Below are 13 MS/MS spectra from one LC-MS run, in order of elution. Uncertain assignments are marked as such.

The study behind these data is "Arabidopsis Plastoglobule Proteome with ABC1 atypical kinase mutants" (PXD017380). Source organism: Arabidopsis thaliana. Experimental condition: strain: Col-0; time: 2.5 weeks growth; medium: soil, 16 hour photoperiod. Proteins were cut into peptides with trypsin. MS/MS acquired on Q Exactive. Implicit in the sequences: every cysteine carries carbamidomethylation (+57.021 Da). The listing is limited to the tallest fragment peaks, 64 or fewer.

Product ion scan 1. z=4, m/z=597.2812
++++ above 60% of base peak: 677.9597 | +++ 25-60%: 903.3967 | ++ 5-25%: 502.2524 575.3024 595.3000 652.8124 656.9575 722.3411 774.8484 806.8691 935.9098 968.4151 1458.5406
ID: AGLLPEEENEDADQGKDPM[+15.9949]RR [0.90]
Elemental formula: C96H156N30O39S | Matched intensity: 68% | Backbone bonds with an ion: 6 of 20
Peak assignments: 575.3024 [y4], 502.2524 [y8 2+], 595.3000 [y10 2+], 652.8124 [y11 2+], 903.3967 [y15 2+], 677.9597 [y17 3+]

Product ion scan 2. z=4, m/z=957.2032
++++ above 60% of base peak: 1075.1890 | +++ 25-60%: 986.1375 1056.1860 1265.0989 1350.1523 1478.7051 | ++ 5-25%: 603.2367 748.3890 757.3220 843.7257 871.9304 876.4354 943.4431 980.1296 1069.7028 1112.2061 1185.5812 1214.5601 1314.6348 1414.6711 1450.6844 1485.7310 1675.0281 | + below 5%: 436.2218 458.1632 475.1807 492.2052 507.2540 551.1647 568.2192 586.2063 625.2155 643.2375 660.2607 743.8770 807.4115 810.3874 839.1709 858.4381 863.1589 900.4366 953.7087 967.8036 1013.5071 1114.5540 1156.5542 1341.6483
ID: SDSANQGPIGAEAVTNNDDKVEQGSGVATHQGQVETSK [0.90]
Elemental formula: C154H249N49O65 | Matched intensity: 84% | Backbone bonds with an ion: 18 of 37
Peak assignments: 748.3890 [y7], 876.4354 [y8], 1013.5071 [y9], 507.2540 [y9 2+], 1114.5540 [y10], 1185.5812 [y11], 1485.7310 [y15], 807.4115 [y16 2+], 871.9304 [y17 2+], 1214.5601 [y23 2+], 1265.0989 [y24 2+], 843.7257 [y24 3+], 1314.6348 [y25 2+], 1350.1523 [y26 2+], 900.4366 [y26 3+], 1414.6711 [y27 2+], 943.4431 [y27 3+], 1478.7051 [y29 2+], 986.1375 [y29 3+], 1056.1860 [y31 3+], 1075.1890 [y32 3+], 475.1807 [b5], 603.2367 [b6], 660.2607 [b7], 757.3220 [b8], 858.4381 [y8-H2O], 1341.6483 [y26-NH3 2+], 586.2063 [b6-NH3], 643.2375 [b7-NH3]

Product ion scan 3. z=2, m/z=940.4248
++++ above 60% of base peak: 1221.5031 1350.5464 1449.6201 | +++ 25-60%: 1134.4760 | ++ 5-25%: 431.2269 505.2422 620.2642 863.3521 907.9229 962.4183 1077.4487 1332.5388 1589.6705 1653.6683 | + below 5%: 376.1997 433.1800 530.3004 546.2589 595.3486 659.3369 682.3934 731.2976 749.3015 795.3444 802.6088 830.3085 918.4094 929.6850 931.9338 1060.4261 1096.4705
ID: ILGM[+15.9949]VESGDVNEDESNR [0.99]
Elemental formula: C74H122N22O33S | Matched intensity: 91% | Backbone bonds with an ion: 12 of 16 | Source protein: COP1-interactive protein 1 (CIP1, F4JZY1) | Protein's organism: Arabidopsis thaliana
Peak assignments: 376.1997 [y3], 505.2422 [y4], 620.2642 [y5], 749.3015 [y6], 863.3521 [y7], 962.4183 [y8], 1077.4487 [y9], 1134.4760 [y10], 1221.5031 [y11], 1350.5464 [y12], 1449.6201 [y13], 1653.6683 [y15], 431.2269 [b4], 530.3004 [b5], 659.3369 [b6], 918.4094 [b9], 731.2976 [y6-H2O], 1060.4261 [y9-NH3], 1332.5388 [y12-H2O], 1589.6705 [y15-CH4SO], 595.3486 [b6-CH4SO]

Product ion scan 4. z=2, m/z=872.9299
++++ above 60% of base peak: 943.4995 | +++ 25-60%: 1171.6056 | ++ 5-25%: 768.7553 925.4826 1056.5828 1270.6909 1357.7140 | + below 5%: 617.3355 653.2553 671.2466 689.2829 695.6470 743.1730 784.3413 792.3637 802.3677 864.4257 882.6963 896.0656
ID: GENSSVDIPTQNSIQR [0.90]
Elemental formula: C70H117N23O29 | Matched intensity: 87% | Backbone bonds with an ion: 6 of 15
Peak assignments: 617.3355 [y5], 943.4995 [y8], 1056.5828 [y9], 1171.6056 [y10], 1270.6909 [y11], 1357.7140 [y12], 689.2829 [b7], 802.3677 [b8], 925.4826 [y8-H2O], 784.3413 [b8-H2O], 864.4257 [precursor-NH3 2+]

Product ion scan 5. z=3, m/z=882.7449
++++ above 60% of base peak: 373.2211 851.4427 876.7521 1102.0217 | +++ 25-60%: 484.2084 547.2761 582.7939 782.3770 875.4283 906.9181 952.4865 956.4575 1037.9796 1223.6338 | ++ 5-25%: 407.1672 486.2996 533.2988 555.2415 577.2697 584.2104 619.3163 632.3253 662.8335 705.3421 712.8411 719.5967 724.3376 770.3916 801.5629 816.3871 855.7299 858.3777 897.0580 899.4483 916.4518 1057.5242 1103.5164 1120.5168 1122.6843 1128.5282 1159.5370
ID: QSLDGAYVVNNHETQNM[+15.9949]NELPEK [0.90]
Elemental formula: C110H172N32O42S | Matched intensity: 40% | Backbone bonds with an ion: 6 of 22
Peak assignments: 486.2996 [y4], 906.9181 [y15 2+], 956.4575 [y16 2+], 1037.9796 [y17 2+], 1102.0217 [y19 2+], 1159.5370 [y20 2+], 484.2084 [b5-NH3], 555.2415 [b6-NH3], 816.3871 [b8-H2O], 916.4518 [b9-NH3], 705.3421 [b13-H2O 2+], 1128.5282 [b20-H2O 2+], 876.7521 [precursor-H2O 3+]

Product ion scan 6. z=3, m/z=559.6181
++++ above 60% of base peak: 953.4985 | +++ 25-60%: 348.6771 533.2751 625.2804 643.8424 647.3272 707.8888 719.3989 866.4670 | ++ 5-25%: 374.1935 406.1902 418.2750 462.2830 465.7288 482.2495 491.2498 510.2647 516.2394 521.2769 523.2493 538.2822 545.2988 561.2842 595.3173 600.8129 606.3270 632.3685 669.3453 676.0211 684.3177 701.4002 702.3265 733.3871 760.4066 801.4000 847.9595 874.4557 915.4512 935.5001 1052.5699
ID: DM[+15.9949]KPHVSFSVDASLK [0.99]
Elemental formula: C73H117N19O24S | Matched intensity: 52% | Backbone bonds with an ion: 9 of 14
Peak assignments: 632.3685 [y6], 719.3989 [y7], 866.4670 [y8], 953.4985 [y9], 1052.5699 [y10], 595.3173 [y11 2+], 643.8424 [y12 2+], 707.8888 [y13 2+], 521.2769 [y14 3+], 625.2804 [b5], 406.1902 [b7 2+], 523.2493 [b9 2+], 561.2842 [b5-CH4SO], 538.2822 [precursor-CH4SO 3+], 462.2830 [internal KPHV]

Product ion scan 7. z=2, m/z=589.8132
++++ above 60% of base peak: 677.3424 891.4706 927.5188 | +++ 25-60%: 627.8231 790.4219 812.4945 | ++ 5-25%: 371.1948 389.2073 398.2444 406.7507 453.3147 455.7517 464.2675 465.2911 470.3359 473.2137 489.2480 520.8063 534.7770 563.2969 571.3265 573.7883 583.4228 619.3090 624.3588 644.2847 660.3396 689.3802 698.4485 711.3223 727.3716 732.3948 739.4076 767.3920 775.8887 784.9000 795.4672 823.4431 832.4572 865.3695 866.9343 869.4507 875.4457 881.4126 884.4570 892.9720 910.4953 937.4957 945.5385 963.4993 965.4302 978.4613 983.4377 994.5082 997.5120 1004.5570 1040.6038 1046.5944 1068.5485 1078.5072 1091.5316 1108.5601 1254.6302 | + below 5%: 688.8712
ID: unidentified

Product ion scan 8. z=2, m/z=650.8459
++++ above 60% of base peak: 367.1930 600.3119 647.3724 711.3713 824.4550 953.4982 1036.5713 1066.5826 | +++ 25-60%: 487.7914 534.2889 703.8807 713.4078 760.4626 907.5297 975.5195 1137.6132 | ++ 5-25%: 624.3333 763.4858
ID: YALELSSAVYGK [0.99]
Elemental formula: C60H93N13O19 | Matched intensity: 42% | Backbone bonds with an ion: 6 of 11
Peak assignments: 624.3333 [y6], 711.3713 [y7], 824.4550 [y8], 953.4982 [y9], 1066.5826 [y10], 1137.6132 [y11]

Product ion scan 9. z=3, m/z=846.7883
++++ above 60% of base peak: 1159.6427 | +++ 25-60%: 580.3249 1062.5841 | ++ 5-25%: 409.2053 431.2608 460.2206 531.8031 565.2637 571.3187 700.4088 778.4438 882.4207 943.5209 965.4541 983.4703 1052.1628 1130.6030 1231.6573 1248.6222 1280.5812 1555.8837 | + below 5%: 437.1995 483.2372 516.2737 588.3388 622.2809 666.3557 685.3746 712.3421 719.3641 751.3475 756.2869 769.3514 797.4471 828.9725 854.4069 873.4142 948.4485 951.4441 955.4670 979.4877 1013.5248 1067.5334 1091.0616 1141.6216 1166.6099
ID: EPDLQGEITPVSLPPTLYKPSEK [0.90]
Elemental formula: C115H184N26O38 | Matched intensity: 69% | Backbone bonds with an ion: 6 of 22
Peak assignments: 588.3388 [y5], 1062.5841 [y9], 531.8031 [y9 2+], 1159.6427 [y10], 580.3249 [y10 2+], 1555.8837 [y14], 778.4438 [y14 2+], 828.9725 [y15 2+], 769.3514 [b7], 882.4207 [b8], 983.4703 [b9], 571.3187 [y5-NH3], 1141.6216 [y10-H2O], 437.1995 [b4-H2O], 565.2637 [b5-H2O], 622.2809 [b6-H2O], 965.4541 [b9-H2O], 1248.6222 [b12-H2O], 700.4088 [internal PPTLYK]

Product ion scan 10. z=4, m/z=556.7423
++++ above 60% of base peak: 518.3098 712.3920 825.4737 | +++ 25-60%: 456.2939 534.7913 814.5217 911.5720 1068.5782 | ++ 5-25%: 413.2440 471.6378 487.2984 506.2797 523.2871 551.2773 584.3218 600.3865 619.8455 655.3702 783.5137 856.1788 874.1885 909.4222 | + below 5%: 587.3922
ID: no peptide assigned

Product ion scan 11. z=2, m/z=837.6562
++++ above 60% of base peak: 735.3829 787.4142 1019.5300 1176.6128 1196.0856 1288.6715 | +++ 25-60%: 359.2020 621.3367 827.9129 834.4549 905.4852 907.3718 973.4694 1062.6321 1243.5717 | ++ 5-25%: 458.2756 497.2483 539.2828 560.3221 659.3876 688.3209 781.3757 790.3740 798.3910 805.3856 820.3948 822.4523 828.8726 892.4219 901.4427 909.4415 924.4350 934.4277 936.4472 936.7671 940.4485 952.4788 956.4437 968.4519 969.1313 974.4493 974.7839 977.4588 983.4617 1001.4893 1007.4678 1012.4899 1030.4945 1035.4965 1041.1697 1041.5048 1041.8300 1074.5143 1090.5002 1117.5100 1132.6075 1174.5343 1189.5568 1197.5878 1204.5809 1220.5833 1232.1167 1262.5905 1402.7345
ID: no peptide assigned

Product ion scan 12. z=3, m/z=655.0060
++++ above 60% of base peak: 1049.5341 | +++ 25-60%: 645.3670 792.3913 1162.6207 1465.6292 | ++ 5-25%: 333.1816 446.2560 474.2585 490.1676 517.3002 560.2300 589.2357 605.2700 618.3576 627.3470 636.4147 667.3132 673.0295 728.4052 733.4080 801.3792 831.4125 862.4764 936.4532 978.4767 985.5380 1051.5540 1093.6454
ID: LVVMDNELGSLM[+15.9949]QALEGK [0.90]
Elemental formula: C83H143N21O29S2 | Matched intensity: 52% | Backbone bonds with an ion: 7 of 17
Peak assignments: 333.1816 [y3], 446.2560 [y4], 517.3002 [y5], 645.3670 [y6], 792.3913 [y7], 1049.5341 [y10], 1162.6207 [y11], 801.3792 [b7], 627.3470 [y6-H2O], 985.5380 [y10-CH4SO]

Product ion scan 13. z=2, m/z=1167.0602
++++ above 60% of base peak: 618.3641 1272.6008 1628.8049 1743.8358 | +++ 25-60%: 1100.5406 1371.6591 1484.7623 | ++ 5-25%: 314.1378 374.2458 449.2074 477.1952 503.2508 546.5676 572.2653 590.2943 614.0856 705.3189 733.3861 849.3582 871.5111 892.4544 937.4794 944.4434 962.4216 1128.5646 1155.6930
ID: none found